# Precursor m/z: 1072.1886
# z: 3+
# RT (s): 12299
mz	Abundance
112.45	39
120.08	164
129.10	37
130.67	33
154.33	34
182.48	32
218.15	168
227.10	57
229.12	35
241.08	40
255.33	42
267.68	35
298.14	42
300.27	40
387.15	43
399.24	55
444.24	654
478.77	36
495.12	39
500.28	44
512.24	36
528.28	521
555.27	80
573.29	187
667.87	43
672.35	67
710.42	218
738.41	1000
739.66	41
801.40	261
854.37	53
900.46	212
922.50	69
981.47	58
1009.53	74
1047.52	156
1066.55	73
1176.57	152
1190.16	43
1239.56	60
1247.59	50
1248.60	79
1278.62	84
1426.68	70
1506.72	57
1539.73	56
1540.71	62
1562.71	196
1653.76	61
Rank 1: (ac)-RSLEPLPSSGPDFGGLGEEAEFVEVEPEAK (99%)
Calculated mass: 3213.5354 Da | Error: +2.7 ppm | Matched intensity: 81% | Cleavages seen: 17 of 29 | Source protein: Sorting and assembly machinery component 50 homolog (SAMM50, Q9Y512)
Fragment matches: [(120.08, "F immonium"), (129.10, "y_1-H2O"), (218.15, "y_2"), (227.10, "internal EP"), (229.12, "internal VE"), (298.14, "internal PEA"), (387.15, "internal GEEA"), (399.24, "b_3"), (444.24, "y_4"), (500.28, "a_4"), (528.28, "b_4"), (555.27, "y_5-H2O"), (573.29, "y_5"), (672.35, "y_6"), (710.42, "a_6"), (738.41, "b_6"), (801.40, "y_7"), (900.46, "y_8"), (922.50, "b_8"), (1009.53, "b_9"), (1047.52, "y_9"), (1066.55, "b_10"), (1176.57, "y_10"), (1278.62, "b_12"), (1539.73, "b_15"), (1562.71, "y_14")]

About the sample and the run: The sample comes from Homo sapiens. Conditions of this sample: method: Q Exactive, LC-MS/MS. Fragmented by HCD.